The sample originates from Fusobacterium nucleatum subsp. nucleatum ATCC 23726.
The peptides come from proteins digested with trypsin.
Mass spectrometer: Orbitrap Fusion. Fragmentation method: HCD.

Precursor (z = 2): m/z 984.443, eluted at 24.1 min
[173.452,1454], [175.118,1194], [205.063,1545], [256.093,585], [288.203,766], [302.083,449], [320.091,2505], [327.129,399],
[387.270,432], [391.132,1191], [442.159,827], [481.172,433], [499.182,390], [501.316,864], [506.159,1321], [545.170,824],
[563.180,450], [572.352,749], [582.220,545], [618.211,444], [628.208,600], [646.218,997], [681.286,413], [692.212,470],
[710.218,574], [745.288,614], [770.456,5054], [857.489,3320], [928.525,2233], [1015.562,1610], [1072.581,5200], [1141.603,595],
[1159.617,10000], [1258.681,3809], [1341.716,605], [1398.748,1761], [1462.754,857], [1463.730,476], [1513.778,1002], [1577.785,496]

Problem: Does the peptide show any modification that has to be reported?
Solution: Yes, record oxidation on M1 and oxidation on M7.

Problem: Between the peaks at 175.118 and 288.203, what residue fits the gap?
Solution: Gap of 113.085 observed, consistent with residue mass 113.084 for leucine or isoleucine (L/I).

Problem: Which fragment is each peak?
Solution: {"y1": 175.12, "b2": 205.06, "b3-64": 256.09, "y2": 288.20, "b3-18": 302.08, "b3": 320.09, "y3": 387.27, "b4": 391.13, "b5-64": 442.16, "b6-64": 499.18, "y4": 501.32, "b5": 506.16, "b6-18": 545.17, "b6": 563.18, "y5": 572.35, "b7-64": 646.22, "b7-18": 692.21, "b7": 710.22, "b8-64": 745.29, "y7": 770.46, "y8": 857.49, "y9": 928.53, "y10": 1015.56, "y11": 1072.58, "y12-18": 1141.60, "y12": 1159.62, "y13": 1258.68, "y14-64": 1341.72, "y15-64": 1398.75, "y15": 1462.75, "y16-64": 1513.78, "y16": 1577.79}

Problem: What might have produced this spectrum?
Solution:
* M(+15.99)GDADGM(+15.99)VSGSASPTANVLR - near certain, 99%

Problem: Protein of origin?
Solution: Phosphate acetyltransferase (pta, D5RD20), residues 116 to 135.

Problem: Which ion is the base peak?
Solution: m/z 1159.617 = y12; the last 12 residues (SGSASPTANVLR), charge 1+.

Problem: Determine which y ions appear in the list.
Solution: y1, y2, y3, y4, y5, y7, y8, y9, y10, y11, y12, y13, y15 and y16.

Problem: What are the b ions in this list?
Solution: b2, b3, b4, b5, b6 and b7.